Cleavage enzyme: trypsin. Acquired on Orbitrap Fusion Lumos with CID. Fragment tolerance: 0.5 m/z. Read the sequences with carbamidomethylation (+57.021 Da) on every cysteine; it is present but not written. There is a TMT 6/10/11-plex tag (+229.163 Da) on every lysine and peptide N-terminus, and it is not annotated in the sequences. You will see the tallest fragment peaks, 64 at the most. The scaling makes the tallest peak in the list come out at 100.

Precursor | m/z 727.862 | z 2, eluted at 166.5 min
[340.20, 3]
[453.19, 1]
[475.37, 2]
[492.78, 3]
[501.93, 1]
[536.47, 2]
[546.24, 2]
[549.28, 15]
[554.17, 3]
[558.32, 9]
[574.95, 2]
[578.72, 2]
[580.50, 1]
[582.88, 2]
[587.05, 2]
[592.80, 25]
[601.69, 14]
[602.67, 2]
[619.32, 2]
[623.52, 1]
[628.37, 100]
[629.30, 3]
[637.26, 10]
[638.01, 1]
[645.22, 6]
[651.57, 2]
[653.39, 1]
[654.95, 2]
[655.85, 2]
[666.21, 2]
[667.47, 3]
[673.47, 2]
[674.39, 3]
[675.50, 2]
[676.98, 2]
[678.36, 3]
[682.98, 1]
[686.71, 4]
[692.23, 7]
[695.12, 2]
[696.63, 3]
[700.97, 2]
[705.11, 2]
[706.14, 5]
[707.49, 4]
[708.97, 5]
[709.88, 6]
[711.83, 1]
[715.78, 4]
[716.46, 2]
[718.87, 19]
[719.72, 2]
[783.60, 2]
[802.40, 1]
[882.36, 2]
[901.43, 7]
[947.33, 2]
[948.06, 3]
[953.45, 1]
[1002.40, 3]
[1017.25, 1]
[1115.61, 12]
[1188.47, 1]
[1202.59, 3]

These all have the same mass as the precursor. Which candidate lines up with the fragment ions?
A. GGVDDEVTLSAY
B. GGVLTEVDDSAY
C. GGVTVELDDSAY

A. How many b and y ions match? 11 for A, 3 for B and 4 for C.

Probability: 0.99
Interpreted peaks:
340.20  y_3
554.17  y_5
558.32  b_4
718.87  precursor-H2O^2
901.43  b_7
1002.40  b_8
1115.61  b_9
1202.59  b_10